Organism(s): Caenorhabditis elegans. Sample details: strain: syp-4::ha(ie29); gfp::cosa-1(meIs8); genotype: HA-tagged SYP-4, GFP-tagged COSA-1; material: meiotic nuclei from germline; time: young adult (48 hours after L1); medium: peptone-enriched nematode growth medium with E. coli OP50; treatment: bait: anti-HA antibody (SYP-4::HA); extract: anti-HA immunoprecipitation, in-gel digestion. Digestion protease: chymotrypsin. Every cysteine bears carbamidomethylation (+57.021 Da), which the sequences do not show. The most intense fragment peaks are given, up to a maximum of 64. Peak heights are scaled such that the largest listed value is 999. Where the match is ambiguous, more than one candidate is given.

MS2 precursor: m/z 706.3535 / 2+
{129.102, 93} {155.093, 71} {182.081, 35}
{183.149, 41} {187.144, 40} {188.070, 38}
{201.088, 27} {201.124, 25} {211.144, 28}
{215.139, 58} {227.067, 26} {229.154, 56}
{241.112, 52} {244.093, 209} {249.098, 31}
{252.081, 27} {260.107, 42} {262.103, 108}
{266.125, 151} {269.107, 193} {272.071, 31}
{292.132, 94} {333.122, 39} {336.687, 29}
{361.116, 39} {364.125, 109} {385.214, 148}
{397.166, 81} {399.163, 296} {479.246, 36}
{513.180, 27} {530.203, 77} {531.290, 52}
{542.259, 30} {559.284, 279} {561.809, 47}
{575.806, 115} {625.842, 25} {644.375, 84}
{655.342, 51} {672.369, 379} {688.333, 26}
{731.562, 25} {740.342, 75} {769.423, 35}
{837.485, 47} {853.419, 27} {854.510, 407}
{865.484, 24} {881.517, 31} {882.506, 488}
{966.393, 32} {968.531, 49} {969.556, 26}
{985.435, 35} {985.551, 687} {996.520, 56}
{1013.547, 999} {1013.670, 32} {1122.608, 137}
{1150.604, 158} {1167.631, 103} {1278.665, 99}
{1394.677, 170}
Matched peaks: int(LP-CO) at 183.149; int(LP) at 211.144; int(MH-CO) at 241.112; y2-H2O at 244.093; y2 at 262.103; int(HQ) at 266.125; int(MH) at 269.107; b6^2+ at 336.687; b7^2+ at 385.214; int(MHQ) at 397.166; y3 at 399.163; int(PIMH) at 479.246; y4-NH3 at 513.180; y4 at 530.203; a5 at 531.290; b5-NH3 at 542.259; b5 at 559.284; b10^2+ at 575.806; a6 at 644.375; b6-NH3 at 655.342; b6 at 672.369; y6 at 740.342; b7 at 769.423; y7 at 853.419; a8 at 854.510; b8-NH3 at 865.484; b8 at 882.506; a9 at 985.551; b9-NH3 at 996.520; b9 at 1013.547; a10 at 1122.608; b10 at 1150.604; b11 at 1278.665
Best candidate: RSVSELPIMHQD
Confidence: almost certain, 99%
Close rivals: n/a
Calculated mass: 1410.6925 Da
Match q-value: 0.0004
Specificity: one end was not made by the enzyme